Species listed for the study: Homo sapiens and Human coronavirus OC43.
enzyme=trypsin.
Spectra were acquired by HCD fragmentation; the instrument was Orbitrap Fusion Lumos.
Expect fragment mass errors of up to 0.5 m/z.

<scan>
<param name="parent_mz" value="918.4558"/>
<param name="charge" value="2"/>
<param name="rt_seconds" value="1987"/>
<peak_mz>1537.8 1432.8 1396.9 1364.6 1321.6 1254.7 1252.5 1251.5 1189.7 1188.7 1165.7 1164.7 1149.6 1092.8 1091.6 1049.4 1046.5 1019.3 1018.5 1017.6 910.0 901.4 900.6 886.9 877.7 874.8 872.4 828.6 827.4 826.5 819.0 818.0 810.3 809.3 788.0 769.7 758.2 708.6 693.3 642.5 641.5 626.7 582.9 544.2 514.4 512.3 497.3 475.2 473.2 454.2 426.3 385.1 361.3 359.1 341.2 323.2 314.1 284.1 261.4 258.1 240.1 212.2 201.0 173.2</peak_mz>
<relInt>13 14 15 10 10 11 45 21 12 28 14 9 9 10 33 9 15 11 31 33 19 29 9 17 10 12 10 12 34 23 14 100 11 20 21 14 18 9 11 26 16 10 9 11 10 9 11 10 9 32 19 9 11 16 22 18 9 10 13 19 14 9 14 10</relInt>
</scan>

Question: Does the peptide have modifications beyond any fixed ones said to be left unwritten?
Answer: Yes, list oxidation on M7 and carbamidomethylation on C12.

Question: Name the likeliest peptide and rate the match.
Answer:
  EQTLISM[Oxidation]PYHVC[Carbamidomethyl]TLK	high, 99%

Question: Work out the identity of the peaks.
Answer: y3 (361.3) | y8 (1017.6) | y9 (1164.7) | y9^2+ (582.9) | y10 (1251.5) | y11 (1364.6) | b2 (258.1) | b3 (359.1) | b2-H2O (240.1) | b3-H2O (341.2) | b4-H2O (454.2)

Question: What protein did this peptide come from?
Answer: Translocation protein SEC63 homolog (SEC63, Q9UGP8, Homo sapiens), residues 660 to 674.

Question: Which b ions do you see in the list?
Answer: b2 and b3.